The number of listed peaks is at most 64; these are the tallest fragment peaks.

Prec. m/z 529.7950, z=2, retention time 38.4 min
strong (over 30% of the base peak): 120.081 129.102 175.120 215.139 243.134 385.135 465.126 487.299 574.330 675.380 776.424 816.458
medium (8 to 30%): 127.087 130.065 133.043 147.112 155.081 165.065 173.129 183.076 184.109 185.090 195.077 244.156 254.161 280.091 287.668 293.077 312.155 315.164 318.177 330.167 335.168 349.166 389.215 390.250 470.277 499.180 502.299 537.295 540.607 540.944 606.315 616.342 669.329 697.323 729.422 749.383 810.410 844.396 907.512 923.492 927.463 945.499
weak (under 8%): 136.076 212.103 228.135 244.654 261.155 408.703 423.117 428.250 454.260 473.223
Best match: LESLNLAGNK
Estimated probability: 0.99
Could also be: none close
Mods: none | Molecular formula: C45H79N13O16 | Calculated mass: 1057.5768 Da | Matched intensity: 33% | Backbone bonds with an ion: 9 of 9 | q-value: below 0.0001 | Observed mass: 1057.575 Da
Marked peaks: 129.102 -> y1-H2O | 147.112 -> y1 | 215.139 -> a2 | 243.134 -> b2 | 261.155 -> y2 | 312.155 -> b3-H2O | 315.164 -> SLN internal | 318.177 -> y3 | 330.167 -> b3 | 389.215 -> y4 | 428.250 -> SLNL internal | 502.299 -> y5 | 616.342 -> y6 | 729.422 -> y7 | 816.458 -> y8 | 945.499 -> y9

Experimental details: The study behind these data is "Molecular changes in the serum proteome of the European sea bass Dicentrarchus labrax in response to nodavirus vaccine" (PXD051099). The sample comes from Dicentrarchus labrax. Conditions of this sample: material: blood serum. Digestion: trypsin. Mass spectrometer used: Orbitrap Exploris 480.